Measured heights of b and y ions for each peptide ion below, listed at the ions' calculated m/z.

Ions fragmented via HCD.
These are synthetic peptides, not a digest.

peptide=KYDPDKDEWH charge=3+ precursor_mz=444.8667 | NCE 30
• [156.077,36] <y1>
• [292.166,1] <b2>
• [342.156,11] <y2>
• [357.664,8] <y5^2+>
• [407.193,27] <b3>
• [415.177,2] <y6^2+>
• [431.701,1] <b7^2+>
• [463.704,100] <y7^2+>
• [471.199,4] <y3>
• [504.245,1] <b4>
• [521.217,9] <y8^2+>
• [586.226,16] <y4>
• [602.749,15] <y9^2+>
• [619.272,6] <b5>
• [714.321,7] <y5>
• [829.348,8] <y6>
• [926.400,6] <y7>
• [991.437,1] <b8>

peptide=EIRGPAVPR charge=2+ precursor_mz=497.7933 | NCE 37
• [175.119,37] <y1>
• [243.134,4] <b2>
• [270.169,6] <y5^2+>
• [272.172,36] <y2>
• [277.158,1] <b5^2+>
• [298.679,3] <y6^2+>
• [312.677,1] <b6^2+>
• [371.240,12] <y3>
• [376.730,9] <y7^2+>
• [399.235,16] <b3>
• [433.272,100] <y8^2+>
• [442.277,9] <y4>
• [456.257,4] <b4>
• [539.330,27] <y5>
• [596.352,88] <y6>
• [624.346,33] <b6>
• [723.415,41] <b7>
• [752.453,1] <y7>
• [820.468,5] <b8>

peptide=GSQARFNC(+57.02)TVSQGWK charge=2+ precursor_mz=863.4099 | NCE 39
• [145.061,10] <b2>
• [147.113,100] <y1>
• [273.119,52] <b3>
• [333.192,40] <y2>
• [344.156,10] <b4>
• [381.188,9] <b7^2+>
• [390.214,46] <y3>
• [500.258,42] <b5>
• [605.304,29] <y5>
• [704.373,12] <y6>
• [761.369,25] <b7>
• [921.400,12] <b8>
• [1022.447,43] <b9>
• [1121.516,29] <b10>
• [1208.548,17] <b11>
• [1393.628,28] <b13>

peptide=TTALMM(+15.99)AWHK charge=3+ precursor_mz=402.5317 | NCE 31
• [147.113,33] <y1>
• [203.103,40] <b2>
• [271.148,7] <y4^2+>
• [274.140,7] <b3>
• [284.172,85] <y2>
• [344.665,13] <y5^2+>
• [387.224,9] <b4>
• [410.186,59] <y6^2+>
• [466.728,48] <y7^2+>
• [470.251,56] <y3>
• [502.246,32] <y8^2+>
• [518.264,2] <b5>
• [541.288,69] <y4>
• [552.770,8] <y9^2+>
• [688.324,74] <y5>
• [819.364,100] <y6>
• [932.448,21] <y7>

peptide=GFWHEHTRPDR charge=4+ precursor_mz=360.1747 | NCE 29
• [175.119,23] <y1>
• [205.097,8] <b2>
• [261.140,2] <y6^3+>
• [272.154,2] <y4^2+>
• [322.677,10] <y5^2+>
• [349.841,100] <y8^3+>
• [387.199,9] <y3>
• [391.207,27] <y6^2+>
• [411.867,93] <y9^3+>
• [455.728,83] <y7^2+>
• [460.890,6] <y10^3+>
• [524.258,94] <y8^2+>
• [617.297,4] <y9^2+>

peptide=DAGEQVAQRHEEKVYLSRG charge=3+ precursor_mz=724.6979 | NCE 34
• [187.071,95] <b2>
• [232.140,4] <y2>
• [244.093,50] <b3>
• [319.172,8] <y3>
• [373.135,25] <b4>
• [411.745,3] <y7^2+>
• [432.257,13] <y4>
• [501.194,13] <b5>
• [546.763,6] <b10^2+>
• [595.320,67] <y5>
• [600.262,4] <b6>
• [609.317,11] <y10^2+>
• [611.284,10] <b11^2+>
• [675.805,11] <b12^2+>
• [687.368,25] <y11^2+>
• [694.388,47] <y6>
• [739.853,12] <b13^2+>
• [751.397,25] <y12^2+>
• [786.916,100] <y13^2+>
• [789.387,6] <b14^2+>
• [822.483,23] <y7>
• [836.450,67] <y14^2+>
• [900.479,54] <y15^2+>
• [951.526,21] <y8>
• [955.459,6] <b9>
• [965.000,11] <y16^2+>
• [993.511,34] <y17^2+>
• [1080.568,9] <y9>
• [1092.518,4] <b10>
• [1217.627,7] <y10>

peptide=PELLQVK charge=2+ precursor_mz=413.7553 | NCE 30
• [147.113,36] <y1>
• [227.103,69] <b2>
• [244.166,4] <y4^2+>
• [246.181,26] <y2>
• [340.187,31] <b3>
• [374.240,18] <y3>
• [453.271,16] <b4>
• [487.324,36] <y4>
• [581.329,15] <b5>
• [600.408,91] <y5>
• [680.398,4] <b6>
• [729.451,100] <y6>

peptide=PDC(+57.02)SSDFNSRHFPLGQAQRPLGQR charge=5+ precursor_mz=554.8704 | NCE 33
• [175.119,6] <y1>
• [213.087,8] <b2>
• [360.199,2] <y3>
• [373.118,4] <b3>
• [427.751,3] <y7^2+>
• [435.176,3] <b11^3+>
• [440.921,23] <y12^3+>
• [460.150,1] <b4>
• [463.270,11] <y8^2+>
• [484.198,5] <b12^3+>
• [489.944,3] <y13^3+>
• [516.549,3] <b13^3+>
• [527.299,11] <y9^2+>
• [555.810,100] <y10^2+>
• [570.336,7] <y5>
• [583.730,7] <b10^2+>
• [612.352,38] <y11^2+>
• [616.675,7] <y16^3+>
• [652.260,39] <b11^2+>
• [654.689,9] <y17^3+>
• [660.878,63] <y12^2+>
• [662.209,8] <b6>
• [703.712,5] <y18^3+>
• [725.794,21] <b12^2+>
• [734.413,3] <y13^2+>
• [742.054,3] <y19^3+>
• [771.065,11] <y20^3+>
• [800.076,17] <y21^3+>
• [1166.453,2] <b10>
• [1303.512,1] <b11>

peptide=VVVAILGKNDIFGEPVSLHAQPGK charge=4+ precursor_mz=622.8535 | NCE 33
• [147.113,15] <y1>
• [199.144,71] <b2>
• [204.134,8] <y2>
• [298.213,25] <b3>
• [301.187,59] <y3>
• [319.174,6] <y6^2+>
• [369.250,17] <b4>
• [419.233,12] <y8^2+>
• [429.246,4] <y4>
• [456.242,3] <y13^3+>
• [468.767,3] <y9^2+>
• [482.334,8] <b5>
• [500.283,16] <y5>
• [505.306,5] <b10^2+>
• [517.293,100] <y10^2+>
• [581.814,3] <y11^2+>
• [610.325,17] <y12^2+>
• [612.992,3] <y17^3+>
• [631.999,12] <y18^3+>
• [637.342,23] <y6>
• [669.693,11] <y19^3+>
• [683.859,22] <y13^2+>
• [707.388,7] <y20^3+>
• [731.067,5] <y21^3+>
• [750.426,9] <y7>
• [764.090,7] <y22^3+>
• [781.434,3] <b23^3+>
• [837.458,31] <y8>
• [854.936,4] <y16^2+>
• [936.526,9] <y9>
• [947.495,7] <y18^2+>
• [1004.037,7] <y19^2+>
• [1009.604,24] <b10>
• [1033.579,37] <y10>
• [1219.643,9] <y12>
• [1366.711,4] <y13>

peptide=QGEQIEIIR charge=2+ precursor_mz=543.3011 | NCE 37
• [175.119,49] <y1>
• [186.087,8] <b2>
• [288.203,31] <y2>
• [315.130,26] <b3>
• [401.287,43] <y3>
• [443.188,1] <b4>
• [530.330,100] <y4>
• [643.414,61] <y5>
• [771.472,32] <y6>
• [900.515,23] <y7>
• [957.536,25] <y8>

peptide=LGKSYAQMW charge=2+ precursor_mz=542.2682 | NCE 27
• [171.113,3] <b2>
• [205.097,100] <y1>
• [299.208,4] <b3>
• [336.138,43] <y2>
• [374.703,13] <b7^2+>
• [386.240,2] <b4>
• [440.223,7] <b8^2+>
• [549.303,8] <b5>
• [620.340,15] <b6>
• [748.399,61] <b7>
• [879.439,71] <b8>
• [913.424,5] <y7>
• [970.445,12] <y8>